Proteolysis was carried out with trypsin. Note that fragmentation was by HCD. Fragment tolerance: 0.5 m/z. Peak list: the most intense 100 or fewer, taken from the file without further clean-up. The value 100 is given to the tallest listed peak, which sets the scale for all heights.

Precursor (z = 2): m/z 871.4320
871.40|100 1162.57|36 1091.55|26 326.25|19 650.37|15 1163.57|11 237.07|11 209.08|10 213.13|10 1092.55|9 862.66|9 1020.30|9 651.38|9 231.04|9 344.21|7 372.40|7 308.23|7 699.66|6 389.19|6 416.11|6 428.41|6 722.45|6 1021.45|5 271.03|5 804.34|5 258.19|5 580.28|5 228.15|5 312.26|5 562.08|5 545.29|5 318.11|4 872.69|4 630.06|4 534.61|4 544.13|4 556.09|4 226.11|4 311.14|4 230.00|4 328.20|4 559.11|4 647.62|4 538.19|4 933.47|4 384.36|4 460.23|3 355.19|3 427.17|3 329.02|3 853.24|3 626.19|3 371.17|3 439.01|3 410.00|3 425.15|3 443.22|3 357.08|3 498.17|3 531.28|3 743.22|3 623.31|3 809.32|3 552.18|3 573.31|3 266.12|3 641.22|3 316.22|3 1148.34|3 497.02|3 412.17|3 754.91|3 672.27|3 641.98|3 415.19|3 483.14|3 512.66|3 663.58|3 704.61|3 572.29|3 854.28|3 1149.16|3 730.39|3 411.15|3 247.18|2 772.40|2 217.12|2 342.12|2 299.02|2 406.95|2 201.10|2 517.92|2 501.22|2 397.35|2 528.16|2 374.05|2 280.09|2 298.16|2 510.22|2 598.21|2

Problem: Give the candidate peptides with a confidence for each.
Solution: ETIVHAASEQMEQLR
Assignment confidence: 0.99

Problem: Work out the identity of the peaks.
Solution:
b2-H2O	213.13
b2	231.04
a3	316.22
b3-H2O	326.25
b3	344.21
a4	415.19
b4	443.22
y4	545.29
b5	580.28
a6	623.31
y11++	650.37
b6	651.38
b7	722.45
y6	804.34
parent-H2O++	862.66
y7	933.47
y9	1091.55
y9 13C	1092.55
y10	1162.57
y10 13C	1163.57

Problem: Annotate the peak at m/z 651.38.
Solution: At m/z 651.38: b6, corresponding to the first 6 residues (ETIVHA), charge 1+.

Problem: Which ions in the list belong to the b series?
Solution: b2, b3, b4, b5, b6 and b7.

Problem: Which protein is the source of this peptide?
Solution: Uncharacterized metallophosphoesterase YunD (yunD, O32133), residues 358 to 372.